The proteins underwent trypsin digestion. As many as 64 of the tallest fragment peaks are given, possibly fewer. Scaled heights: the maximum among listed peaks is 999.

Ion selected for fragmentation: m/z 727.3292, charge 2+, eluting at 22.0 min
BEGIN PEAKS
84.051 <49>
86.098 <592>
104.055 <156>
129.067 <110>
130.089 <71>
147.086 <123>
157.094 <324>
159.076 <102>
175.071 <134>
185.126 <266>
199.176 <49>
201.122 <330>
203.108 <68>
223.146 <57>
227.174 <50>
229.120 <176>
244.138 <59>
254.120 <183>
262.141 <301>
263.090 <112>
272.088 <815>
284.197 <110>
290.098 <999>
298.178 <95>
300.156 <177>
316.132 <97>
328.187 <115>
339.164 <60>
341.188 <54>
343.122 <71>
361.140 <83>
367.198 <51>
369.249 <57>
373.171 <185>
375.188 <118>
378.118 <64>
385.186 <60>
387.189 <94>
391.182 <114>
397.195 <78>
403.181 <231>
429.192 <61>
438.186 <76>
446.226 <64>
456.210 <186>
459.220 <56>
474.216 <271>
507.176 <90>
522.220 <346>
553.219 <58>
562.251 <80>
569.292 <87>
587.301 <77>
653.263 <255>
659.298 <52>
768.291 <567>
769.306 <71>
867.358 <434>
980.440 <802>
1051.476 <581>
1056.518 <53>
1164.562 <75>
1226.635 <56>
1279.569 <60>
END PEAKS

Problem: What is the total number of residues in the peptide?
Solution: A total of 13 residues.

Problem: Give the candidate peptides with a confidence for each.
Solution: SSDLALVDMMEDK
Probability: 99%
Close rivals: none in contention

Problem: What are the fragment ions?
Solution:
86.098  L/I immonium
104.055  M immonium
130.089  y(1)-NH3
175.071  b(2)
185.126  int(LA)
201.122  int(DL-CO)
229.120  int(DL)
262.141  y(2)
263.090  int(MM)
272.088  b(3)-H2O
284.197  int(ALV)
290.098  b(3)
300.156  int(DLA)
328.187  int(LVD)
373.171  y(3)-H2O
375.188  a(4)
378.118  int(DMM)
387.189  int(SDLA)
391.182  y(3)
403.181  b(4)
446.226  a(5)
456.210  b(5)-H2O
459.220  int(LVDM)
474.216  b(5)
522.220  y(4)
569.292  b(6)-H2O
587.301  b(6)
653.263  y(5)
768.291  y(6)
769.306  y(6) isotope
867.358  y(7)
980.440  y(8)
1051.476  y(9)
1164.562  y(10)

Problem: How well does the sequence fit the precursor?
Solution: Calc. m/z 727.3311, error -2.6 ppm.